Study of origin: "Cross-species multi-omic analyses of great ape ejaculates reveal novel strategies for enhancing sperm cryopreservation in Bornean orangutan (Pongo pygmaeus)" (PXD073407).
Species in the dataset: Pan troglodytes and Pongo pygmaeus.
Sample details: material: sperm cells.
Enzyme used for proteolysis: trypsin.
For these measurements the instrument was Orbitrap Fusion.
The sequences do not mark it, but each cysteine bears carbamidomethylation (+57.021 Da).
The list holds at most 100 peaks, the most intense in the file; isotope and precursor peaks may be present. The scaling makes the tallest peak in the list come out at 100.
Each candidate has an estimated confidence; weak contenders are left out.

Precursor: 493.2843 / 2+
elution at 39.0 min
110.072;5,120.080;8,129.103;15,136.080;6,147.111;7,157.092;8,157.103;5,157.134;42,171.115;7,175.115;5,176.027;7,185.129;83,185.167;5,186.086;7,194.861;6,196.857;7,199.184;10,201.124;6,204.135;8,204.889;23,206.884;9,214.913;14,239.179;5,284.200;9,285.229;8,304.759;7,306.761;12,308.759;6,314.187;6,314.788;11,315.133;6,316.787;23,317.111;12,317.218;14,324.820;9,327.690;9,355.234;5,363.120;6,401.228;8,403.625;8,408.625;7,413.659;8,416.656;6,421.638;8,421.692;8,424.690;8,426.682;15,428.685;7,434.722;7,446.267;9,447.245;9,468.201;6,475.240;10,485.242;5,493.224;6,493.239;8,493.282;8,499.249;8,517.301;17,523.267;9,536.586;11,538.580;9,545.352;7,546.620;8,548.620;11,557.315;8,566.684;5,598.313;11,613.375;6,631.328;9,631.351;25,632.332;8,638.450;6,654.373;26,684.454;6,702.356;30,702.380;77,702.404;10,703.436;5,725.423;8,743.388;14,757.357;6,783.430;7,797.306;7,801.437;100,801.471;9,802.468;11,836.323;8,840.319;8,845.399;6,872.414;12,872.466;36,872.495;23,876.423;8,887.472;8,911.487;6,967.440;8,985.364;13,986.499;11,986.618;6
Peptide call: LAVANAELGK
Estimated confidence: 0.99
Elemental formula: C43H76N12O14
Share of listed intensity explained: 37%
Bonds covered: 9 of 9
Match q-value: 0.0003
Precursor neutral mass: 984.554 Da
Order not shown by the fragments: none
Peak labels:
147.111 → y1
204.135 → y2
317.218 → y3
446.267 → y4
517.301 → y5
631.351 → y6
702.380 → y7
801.437 → y8
401.228 → y8++
872.495 → y9
185.129 → b2
284.200 → b3
355.234 → b4
129.103 → y1-H2O
783.430 → y8-H2O
157.134 → a2
315.133 → internal NAE